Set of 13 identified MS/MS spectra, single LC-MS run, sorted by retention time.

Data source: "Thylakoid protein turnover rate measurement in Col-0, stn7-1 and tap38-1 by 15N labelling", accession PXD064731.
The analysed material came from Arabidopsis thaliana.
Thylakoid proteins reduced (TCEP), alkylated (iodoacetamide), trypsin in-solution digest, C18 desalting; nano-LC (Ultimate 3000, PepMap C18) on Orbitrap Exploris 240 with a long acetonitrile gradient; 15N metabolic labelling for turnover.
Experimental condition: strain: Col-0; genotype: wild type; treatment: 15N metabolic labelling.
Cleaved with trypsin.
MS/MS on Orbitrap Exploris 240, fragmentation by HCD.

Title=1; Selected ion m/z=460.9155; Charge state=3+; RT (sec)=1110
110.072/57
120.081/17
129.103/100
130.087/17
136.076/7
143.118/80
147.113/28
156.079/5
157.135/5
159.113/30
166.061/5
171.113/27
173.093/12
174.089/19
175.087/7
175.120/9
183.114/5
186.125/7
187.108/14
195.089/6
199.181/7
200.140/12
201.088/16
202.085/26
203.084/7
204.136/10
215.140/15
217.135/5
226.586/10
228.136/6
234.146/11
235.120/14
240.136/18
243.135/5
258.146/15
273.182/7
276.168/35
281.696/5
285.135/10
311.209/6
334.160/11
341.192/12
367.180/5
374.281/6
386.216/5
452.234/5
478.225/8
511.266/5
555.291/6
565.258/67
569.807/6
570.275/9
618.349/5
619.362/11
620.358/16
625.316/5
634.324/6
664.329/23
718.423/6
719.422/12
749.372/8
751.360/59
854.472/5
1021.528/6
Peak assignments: y(1) +K at 147.113 | y(3) +VK at 374.281 | y(5) +ED at 618.349 | y(7) +HV at 854.472 | y(9) 2+ +HF at 569.807 | y(10) 2+ +E at 634.324 | b(2) +IE at 243.135 | b(5) +HFH at 664.329 | y(1)-H2O at 129.103 | y(1)-NH3 at 130.087 | y(10)-H2O 2+ at 625.316 | a(2) at 215.140 | H immonium at 110.072 | F immonium at 120.081
Candidates:
1. IEHFHVEDVKK (0.99)
Mods: none | Intensity explained: 29% | Protein: DNA-directed RNA polymerase subunit alpha (rpoA, P56762) | Protein positions: 311-321
Likely co-fragmented peptide: GLSVSSDTR [z=2] - b(2) at 171.113 | y(1) at 175.120 | b(3) at 258.146 | y(2) at 276.168 | y(4) at 478.225 | y(5) at 565.258 | y(7) at 751.360

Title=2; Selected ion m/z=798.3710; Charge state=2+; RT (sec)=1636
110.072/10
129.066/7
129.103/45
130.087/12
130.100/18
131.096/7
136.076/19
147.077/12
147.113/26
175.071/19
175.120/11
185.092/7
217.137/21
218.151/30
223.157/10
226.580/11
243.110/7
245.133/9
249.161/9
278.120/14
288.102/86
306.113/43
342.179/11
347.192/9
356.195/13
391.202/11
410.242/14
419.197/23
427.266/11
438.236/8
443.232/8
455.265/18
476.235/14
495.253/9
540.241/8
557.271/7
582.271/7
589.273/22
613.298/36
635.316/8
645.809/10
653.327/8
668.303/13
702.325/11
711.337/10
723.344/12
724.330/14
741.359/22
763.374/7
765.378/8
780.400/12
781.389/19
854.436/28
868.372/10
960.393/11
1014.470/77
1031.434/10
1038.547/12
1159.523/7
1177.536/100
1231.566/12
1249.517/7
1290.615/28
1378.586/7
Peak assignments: y(1) +K at 147.113 | y(2) +A at 218.151 | y(3) +E at 347.192 | y(4) +E at 476.235 | y(5) +H at 613.298 | y(6) +Q at 741.359 | y(7) +I at 854.436 | y(8) +C(cam) at 1014.470 | y(9) +Y at 1177.536 | y(9) 2+ at 589.273 | y(10) +L at 1290.615 | y(10) 2+ at 645.809 | y(11) 2+ +M at 711.337 | b(2) +SS at 175.071 | b(3) +M at 306.113 | b(4) +L at 419.197 | b(5) +Y at 582.271 | b(10) at 1249.517 | b(11) +E at 1378.586 | y(1)-H2O at 129.103 | y(1)-NH3 at 130.087 | y(6)-H2O at 723.344 | y(6)-NH3 at 724.330 | y(9)-H2O at 1159.523 | y(11)-H2O 2+ at 702.325 | b(3)-H2O at 288.102 | a(2) at 147.077 | a(3) at 278.120 | a(4) at 391.202 | internal-ML-CO at 217.137 | internal-ML at 245.133 | H immonium at 110.072 | Y immonium at 136.076
Candidates:
1. SSMLYC(cam)IQHEEAK (0.99)
Mods: carbamidomethylation on C6 | Intensity explained: 71%

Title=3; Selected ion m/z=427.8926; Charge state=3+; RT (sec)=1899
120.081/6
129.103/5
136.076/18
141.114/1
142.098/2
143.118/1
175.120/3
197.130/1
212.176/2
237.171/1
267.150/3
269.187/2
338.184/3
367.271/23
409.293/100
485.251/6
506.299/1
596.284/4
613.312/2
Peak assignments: y(1) +R at 175.120 | y(2) +Y at 338.184 | y(3) +F at 485.251 | y(4) +Q at 613.312 | b(4) at 506.299 | y(4)-NH3 at 596.284 | F immonium at 120.081 | Y immonium at 136.076
Candidates:
1. YKITYQFYR (0.99)
Mods: none | Intensity explained: 24%

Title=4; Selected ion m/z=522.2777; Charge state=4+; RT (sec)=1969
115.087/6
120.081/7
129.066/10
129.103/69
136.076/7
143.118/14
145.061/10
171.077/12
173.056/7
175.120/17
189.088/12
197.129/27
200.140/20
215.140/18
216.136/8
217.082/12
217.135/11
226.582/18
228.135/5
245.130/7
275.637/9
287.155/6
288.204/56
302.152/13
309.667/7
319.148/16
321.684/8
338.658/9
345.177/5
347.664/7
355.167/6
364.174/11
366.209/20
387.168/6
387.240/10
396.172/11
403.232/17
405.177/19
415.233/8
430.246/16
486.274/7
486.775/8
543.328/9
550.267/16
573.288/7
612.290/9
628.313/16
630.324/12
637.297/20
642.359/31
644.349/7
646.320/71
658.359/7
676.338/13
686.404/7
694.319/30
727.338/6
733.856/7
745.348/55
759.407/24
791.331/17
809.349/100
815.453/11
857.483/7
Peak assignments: y(1) +R at 175.120 | y(2) +I at 288.204 | y(5) +PEQ at 642.359 | y(5) 2+ at 321.684 | y(7) +SK at 857.483 | a(2) at 215.140
Candidates:
1. EIEMQKEDLLSKPEQIR (0.90)
Mods: none | Intensity explained: 13%

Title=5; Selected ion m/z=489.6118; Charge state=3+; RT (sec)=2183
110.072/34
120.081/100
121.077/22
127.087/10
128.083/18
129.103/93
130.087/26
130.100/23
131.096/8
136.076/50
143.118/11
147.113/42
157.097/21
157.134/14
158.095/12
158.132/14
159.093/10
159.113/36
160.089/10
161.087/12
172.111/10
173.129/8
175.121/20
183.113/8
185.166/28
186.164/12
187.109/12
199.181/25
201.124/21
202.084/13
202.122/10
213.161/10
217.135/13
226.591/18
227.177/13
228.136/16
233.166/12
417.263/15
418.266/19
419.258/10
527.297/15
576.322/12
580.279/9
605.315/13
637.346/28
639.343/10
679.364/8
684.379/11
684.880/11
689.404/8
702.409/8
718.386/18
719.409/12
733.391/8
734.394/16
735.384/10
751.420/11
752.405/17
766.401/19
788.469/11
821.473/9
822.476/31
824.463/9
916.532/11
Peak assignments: y(1) +K at 147.113 | y(5) at 576.322 | y(6) +I at 689.404 | y(7) +V at 788.469 | y(8) +Q at 916.532 | y(9) 2+ +H at 527.297 | y(12) 2+ +SNI at 684.379 | b(2) +VS at 187.109 | y(1)-H2O at 129.103 | y(1)-NH3 at 130.087 | a(2) at 159.113 | H immonium at 110.072 | y(12) 2+ M+1 at 684.880
Candidates:
1. VSNIHQVIGQMIK (0.99)
Mods: none | Intensity explained: 27%

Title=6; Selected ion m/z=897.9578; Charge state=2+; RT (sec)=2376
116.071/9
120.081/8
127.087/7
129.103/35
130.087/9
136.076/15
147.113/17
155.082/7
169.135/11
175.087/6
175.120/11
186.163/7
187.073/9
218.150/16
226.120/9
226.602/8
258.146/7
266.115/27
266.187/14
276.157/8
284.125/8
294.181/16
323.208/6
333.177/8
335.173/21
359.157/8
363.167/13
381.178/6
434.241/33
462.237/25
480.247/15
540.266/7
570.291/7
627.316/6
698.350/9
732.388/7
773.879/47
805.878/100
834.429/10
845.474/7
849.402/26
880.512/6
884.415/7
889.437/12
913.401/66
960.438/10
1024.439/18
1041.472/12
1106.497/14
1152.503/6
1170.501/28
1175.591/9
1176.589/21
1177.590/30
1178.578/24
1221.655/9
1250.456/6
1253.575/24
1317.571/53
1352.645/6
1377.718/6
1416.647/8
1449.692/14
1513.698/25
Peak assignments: y(1) +K at 147.113 | y(2) +A at 218.150 | y(3) +D at 333.177 | y(7) at 732.388 | y(8) +L at 845.474 | y(11) +TFQ at 1221.655 | b(3) +DKD at 359.157 | y(1)-H2O at 129.103 | y(1)-NH3 at 130.087 | b(2)-H2O at 226.120 | p-NH3 2+ at 889.437 | F immonium at 120.081
Candidates:
1. DKDSQTFQLSQALDAK (0.90)
Mods: none | Intensity explained: 14%
Likely co-fragmented peptide: EGPPVFEQPEM(ox)TYEK [z=2] - b(2) at 187.073 | y(2) at 276.157 | b(3) at 284.125 | b(4) at 381.178 | b(5) at 480.247 | y(4) at 540.266 | b(6) at 627.316 | b(8) at 884.415 | y(7) at 913.401 | y(9) at 1170.501 | y(10) at 1317.571 | y(12) at 1513.698

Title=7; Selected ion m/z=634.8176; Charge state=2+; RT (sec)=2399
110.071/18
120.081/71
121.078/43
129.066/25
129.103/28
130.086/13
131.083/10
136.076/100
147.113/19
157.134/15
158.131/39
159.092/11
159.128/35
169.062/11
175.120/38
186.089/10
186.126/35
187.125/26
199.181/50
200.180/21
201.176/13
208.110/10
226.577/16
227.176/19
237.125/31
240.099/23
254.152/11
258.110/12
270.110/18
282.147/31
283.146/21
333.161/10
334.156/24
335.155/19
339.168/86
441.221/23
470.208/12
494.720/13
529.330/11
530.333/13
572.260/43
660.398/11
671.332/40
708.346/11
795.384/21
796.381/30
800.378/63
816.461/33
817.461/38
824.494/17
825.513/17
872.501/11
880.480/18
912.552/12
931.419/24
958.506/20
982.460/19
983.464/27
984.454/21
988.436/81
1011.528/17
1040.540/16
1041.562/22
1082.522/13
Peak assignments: y(1) +K at 147.113 | y(6) at 660.398 | y(8) +GY at 880.480 | y(9) +M at 1011.528 | b(2) +EQ at 258.110 | y(1)-H2O at 129.103 | y(1)-NH3 at 130.086 | b(2)-H2O at 240.099 | Y immonium at 136.076
Candidates:
1. EQMGYTIDALK (0.90)
Mods: none | Intensity explained: 15%

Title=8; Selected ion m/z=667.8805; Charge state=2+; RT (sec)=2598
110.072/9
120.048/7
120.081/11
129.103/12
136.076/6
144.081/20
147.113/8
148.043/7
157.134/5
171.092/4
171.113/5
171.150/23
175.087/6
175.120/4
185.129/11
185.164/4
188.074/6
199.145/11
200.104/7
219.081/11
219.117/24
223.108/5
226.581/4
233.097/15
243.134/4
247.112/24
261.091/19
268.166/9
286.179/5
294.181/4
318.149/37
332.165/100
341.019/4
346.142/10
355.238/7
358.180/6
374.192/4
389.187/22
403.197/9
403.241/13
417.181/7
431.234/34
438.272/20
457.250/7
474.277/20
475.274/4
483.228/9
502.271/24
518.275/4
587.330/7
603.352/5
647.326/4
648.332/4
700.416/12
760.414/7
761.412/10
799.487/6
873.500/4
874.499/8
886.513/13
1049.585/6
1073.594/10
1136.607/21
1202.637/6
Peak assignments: y(1) +R at 175.120 | y(5) at 587.330 | y(6) +L at 700.416 | y(7) +V at 799.487 | y(8) +S at 886.513 | y(9) +Y at 1049.585 | y(10) +S at 1136.607 | b(2) +VV at 199.145 | b(3) +S at 286.179 | b(3)-H2O at 268.166 | b(4)-H2O at 431.234 | a(2) at 171.150 | Y immonium at 136.076
Candidates:
1. VVSYSVLLNQGR (0.99)
Mods: none | Intensity explained: 21%

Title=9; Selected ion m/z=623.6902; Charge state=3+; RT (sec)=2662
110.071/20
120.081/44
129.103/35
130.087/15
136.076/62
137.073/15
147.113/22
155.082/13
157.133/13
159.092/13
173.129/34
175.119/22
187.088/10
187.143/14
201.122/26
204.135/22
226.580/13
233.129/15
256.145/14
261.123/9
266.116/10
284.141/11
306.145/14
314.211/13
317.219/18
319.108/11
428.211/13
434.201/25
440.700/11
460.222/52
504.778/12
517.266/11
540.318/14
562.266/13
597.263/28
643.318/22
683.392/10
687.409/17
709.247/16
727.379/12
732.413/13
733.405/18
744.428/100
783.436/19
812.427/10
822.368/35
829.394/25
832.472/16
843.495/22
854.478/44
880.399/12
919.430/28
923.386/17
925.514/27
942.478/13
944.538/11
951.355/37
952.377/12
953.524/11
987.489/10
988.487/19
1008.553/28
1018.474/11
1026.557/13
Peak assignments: y(1) +K at 147.113 | y(2) +G at 204.135 | y(3) +L at 317.219 | y(7) at 687.409 | y(8) +G at 744.428 | y(9) +V at 843.495 | y(10) +T at 944.538 | b(8) at 783.436 | b(9) +A at 854.478 | b(10) +A at 925.514 | b(11) +T at 1026.557 | y(1)-H2O at 129.103 | y(1)-NH3 at 130.087 | b(11)-H2O at 1008.553 | b(11)-H2O 2+ at 504.778
Candidates:
1. KGQILADGAATVGGELALGK (0.90)
Mods: none | Intensity explained: 31%

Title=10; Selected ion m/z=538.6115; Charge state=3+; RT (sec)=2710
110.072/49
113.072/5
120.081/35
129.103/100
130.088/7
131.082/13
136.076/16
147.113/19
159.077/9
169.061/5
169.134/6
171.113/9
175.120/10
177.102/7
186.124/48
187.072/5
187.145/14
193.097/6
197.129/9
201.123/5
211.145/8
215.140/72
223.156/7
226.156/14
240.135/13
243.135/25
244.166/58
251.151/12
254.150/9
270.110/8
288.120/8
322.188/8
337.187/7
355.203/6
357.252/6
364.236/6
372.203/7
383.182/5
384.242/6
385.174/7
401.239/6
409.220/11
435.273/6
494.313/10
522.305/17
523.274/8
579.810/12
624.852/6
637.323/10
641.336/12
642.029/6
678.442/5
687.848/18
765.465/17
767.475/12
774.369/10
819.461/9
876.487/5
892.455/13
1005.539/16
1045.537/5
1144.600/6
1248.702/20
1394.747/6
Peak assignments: y(1) +R at 175.120 | y(6) 2+ at 401.239 | y(8) +ED at 1045.537 | y(8) 2+ at 523.274 | y(9) 2+ +L at 579.810 | y(10) 2+ +D at 637.323 | y(11) 2+ +T at 687.848 | b(2) +(pyro)-QK at 240.135
Candidates:
1. (pyro)-QKTDLEDELDRLR (0.90)
Mods: cyclisation to pyroglutamate on the N-terminus | Intensity explained: 9%
Likely co-fragmented peptide: LEGTIGFGKPTADVSAIHIPK [z=4] - y(1) at 147.113 | b(2) at 243.135 | y(2) at 244.166 | y(3) at 357.252 | y(4) at 494.313 | y(7) at 765.465 | y(12) at 1248.702

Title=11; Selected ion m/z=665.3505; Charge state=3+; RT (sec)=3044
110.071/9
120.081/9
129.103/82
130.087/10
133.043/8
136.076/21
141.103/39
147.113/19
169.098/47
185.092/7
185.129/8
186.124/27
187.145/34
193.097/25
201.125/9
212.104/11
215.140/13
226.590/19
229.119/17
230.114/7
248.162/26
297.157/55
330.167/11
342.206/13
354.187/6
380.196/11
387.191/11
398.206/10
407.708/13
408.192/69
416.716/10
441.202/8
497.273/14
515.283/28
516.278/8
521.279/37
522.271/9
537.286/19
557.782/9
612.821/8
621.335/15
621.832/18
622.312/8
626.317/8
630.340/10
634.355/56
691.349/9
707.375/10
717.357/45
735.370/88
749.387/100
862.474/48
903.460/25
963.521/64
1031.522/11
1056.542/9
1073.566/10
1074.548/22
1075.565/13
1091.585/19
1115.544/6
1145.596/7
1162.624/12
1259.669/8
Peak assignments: y(1) +K at 147.113 | y(2) +T at 248.162 | y(3) +C(cam) at 408.192 | y(4) +L at 521.279 | y(5) +L at 634.355 | y(6) +D at 749.387 | y(7) +L at 862.474 | y(8) +T at 963.521 | y(9) +Q at 1091.585 | y(10) +A at 1162.624 | y(11) +P at 1259.669 | y(11) 2+ at 630.340 | b(7) at 735.370 | b(8) 2+ +P at 416.716 | b(9) +A at 903.460 | b(10) +Q at 1031.522 | y(1)-H2O at 129.103 | y(1)-NH3 at 130.087 | y(9)-H2O at 1073.566 | y(9)-NH3 at 1074.548 | y(9)-H2O 2+ at 537.286 | y(10)-NH3 at 1145.596 | y(11)-H2O 2+ at 621.335 | y(11)-NH3 2+ at 621.832 | b(7)-H2O at 717.357 | b(8)-H2O 2+ at 407.708 | b(11)-NH3 at 1115.544 | b(11)-H2O 2+ at 557.782 | a(2) at 193.097 | a(7) at 707.375 | internal-PA-CO at 141.103 | internal-PA at 169.098 | internal-KG at 186.124 | internal-LT-CO at 187.145 | internal-DL-CO at 201.125 | internal-QT-H2O at 212.104 | internal-LT at 215.140 | internal-DL at 229.119 | internal-QT at 230.114 | internal-PAQ at 297.157 | internal-DLT at 330.167 | internal-LDL at 342.206 | internal-GDLT at 387.191 | internal-TPAQ at 398.206 | internal-PAQTLD at 626.317 | C(cam) immonium at 133.043 | Y immonium at 136.076
Candidates:
1. GYKGDLTPAQTLDLLC(cam)TK (0.98)
Mods: carbamidomethylation on C16 | Intensity explained: 87%

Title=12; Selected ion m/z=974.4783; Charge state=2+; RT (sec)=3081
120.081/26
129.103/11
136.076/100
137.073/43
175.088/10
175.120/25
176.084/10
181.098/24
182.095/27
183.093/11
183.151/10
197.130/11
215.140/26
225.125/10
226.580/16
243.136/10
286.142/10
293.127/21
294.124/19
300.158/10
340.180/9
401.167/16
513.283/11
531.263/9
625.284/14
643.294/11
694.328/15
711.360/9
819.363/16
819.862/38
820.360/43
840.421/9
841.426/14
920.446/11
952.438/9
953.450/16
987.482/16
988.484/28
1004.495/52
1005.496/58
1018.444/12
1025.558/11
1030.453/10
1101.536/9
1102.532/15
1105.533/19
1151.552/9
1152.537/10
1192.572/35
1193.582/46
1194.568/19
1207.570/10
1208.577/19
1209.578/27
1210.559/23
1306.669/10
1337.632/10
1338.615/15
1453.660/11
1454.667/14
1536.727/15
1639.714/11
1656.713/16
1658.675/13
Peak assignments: y(1) +R at 175.120 | y(4) +NQN at 531.263 | y(5) +Y at 694.328 | y(8) +PNV at 1004.495 | y(9) +T at 1105.533 | y(10) +S at 1192.572 | b(2) +EI at 243.136 | b(3) +G at 300.158 | b(6) +LDD at 643.294 | b(2)-H2O at 225.125 | b(6)-H2O at 625.284 | a(2) at 215.140 | internal-GLD at 286.142 | internal-GLDD at 401.167 | Y immonium at 136.076 | y(8) M+1 at 1005.496 | y(10) M+1 at 1193.582
Candidates:
1. EIGLDDISTPNVYNQNR (0.99)
Mods: none | Intensity explained: 38%

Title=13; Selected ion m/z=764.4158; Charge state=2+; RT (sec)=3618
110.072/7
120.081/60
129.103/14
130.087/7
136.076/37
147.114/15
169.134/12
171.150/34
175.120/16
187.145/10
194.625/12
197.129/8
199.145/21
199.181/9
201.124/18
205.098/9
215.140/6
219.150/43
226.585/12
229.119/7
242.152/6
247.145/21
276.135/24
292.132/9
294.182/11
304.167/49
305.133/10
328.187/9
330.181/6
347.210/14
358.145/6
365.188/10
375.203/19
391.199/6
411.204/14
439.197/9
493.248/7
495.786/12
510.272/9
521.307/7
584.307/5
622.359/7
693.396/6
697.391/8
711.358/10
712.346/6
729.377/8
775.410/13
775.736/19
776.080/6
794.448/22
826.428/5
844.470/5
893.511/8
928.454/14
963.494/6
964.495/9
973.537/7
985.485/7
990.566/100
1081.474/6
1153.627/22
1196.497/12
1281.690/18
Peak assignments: y(1) +K at 147.114 | y(2) +F at 294.182 | y(4) +NL at 521.307 | y(5) +T at 622.359 | y(6) +A at 693.396 | y(7) +T at 794.448 | y(8) +V at 893.511 | y(9) +P at 990.566 | y(9) 2+ at 495.786 | y(10) +Y at 1153.627 | y(12) +GA at 1281.690 | b(2) +VF at 247.145 | b(3) +G at 304.167 | b(4) +A at 375.203 | y(1)-H2O at 129.103 | y(1)-NH3 at 130.087 | y(9)-NH3 at 973.537 | a(2) at 219.150 | a(4) at 347.210 | internal-PV-CO at 169.134 | internal-PV at 197.129 | internal-VT at 201.124 | internal-FG at 205.098 | internal-FGA at 276.135 | internal-GAY at 292.132 | internal-FGAY at 439.197 | internal-PVTATN at 584.307 | F immonium at 120.081 | Y immonium at 136.076
Candidates:
1. VFGAYPVTATNLFK (0.99)
Mods: none | Intensity explained: 63% | Protein: Phytyl ester synthase 1, chloroplastic (PES1, Q9ZVN2) | Protein positions: 501-514